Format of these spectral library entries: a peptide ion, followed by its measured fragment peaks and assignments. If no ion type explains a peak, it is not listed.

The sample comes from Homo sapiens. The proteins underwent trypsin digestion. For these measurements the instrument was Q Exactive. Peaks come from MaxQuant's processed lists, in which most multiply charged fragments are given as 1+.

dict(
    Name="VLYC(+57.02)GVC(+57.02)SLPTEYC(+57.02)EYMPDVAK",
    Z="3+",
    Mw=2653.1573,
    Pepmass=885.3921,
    ms2={181.097: (30, "int PT-18"), 183.150: (3, "int LP-28"), 185.092: (4, "int PD-28"), 185.165: (17, "a2"), 199.107: (13, "int PT"), 200.139: (5, "y2-18"), 201.123: (5, "y2-17"), 211.143: (3, "int LP"), 213.087: (33, "int PD"), 213.159: (7, "b2"), 218.150: (16, "y2"), 290.082: (15, "int C(+57.02)E"), 310.138: (19, "int PTE-18"), 312.155: (29, "int PDV"), 317.127: (18, "int C(+57.02)GV"), 317.218: (19, "y3"), 324.101: (15, "int YC(+57.02)"), 328.150: (14, "int PTE"), 343.145: (9, "int C(+57.02)SL-18"), 344.128: (7, "int MPD"), 361.153: (3, "int C(+57.02)SL"), 381.124: (3, "int YC(+57.02)G"), 383.193: (16, "int PDVA"), 453.143: (23, "int EYC(+57.02)"), 480.194: (4, "int YC(+57.02)GV"), 491.216: (5, "int PTEY"), 511.289: (5, "y5-18"), 529.298: (100, "y5"), 593.277: (12, "b5"), 660.340: (23, "y6"), 692.341: (13, "b6"), 823.403: (23, "y7"), 952.450: (17, "y8"), 1052.485: (10, "b9"), 1112.472: (11, "y9"), 1275.547: (4, "y10")}
)
Match confidence: very strong, 99%

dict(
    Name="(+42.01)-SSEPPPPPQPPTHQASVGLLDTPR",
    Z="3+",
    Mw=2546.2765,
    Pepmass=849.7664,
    ms2={195.113: (30, "int PP"), 199.072: (32, "b2-18"), 217.081: (13, "b2"), 226.118: (12, "int PQ"), 227.102: (3, "int EP"), 255.145: (9, "y2-17"), 266.123: (3, "int HQ"), 272.172: (9, "y2"), 323.172: (17, "int PPQ"), 328.114: (14, "b3-18"), 346.123: (10, "b3"), 373.219: (52, "y3"), 420.225: (21, "int PPPQ"), 488.245: (2, "y4"), 517.277: (11, "int PPPPQ"), 601.333: (4, "y5"), 614.326: (6, "int PPPPPQ"), 714.413: (2, "y6"), 746.396: (4, "y14^2"), 771.435: (41, "y7"), 870.498: (5, "y8"), 957.535: (39, "y9"), 1028.576: (25, "y10"), 1139.612: (2, "y11-17"), 1156.636: (18, "y11"), 1491.781: (4, "y14"), 1588.848: (100, "y15"), 1699.862: (19, "y16-17"), 1813.947: (22, "y17"), 1911.005: (87, "y18"), 2008.051: (37, "y19")}
)
Match confidence: very strong, 99%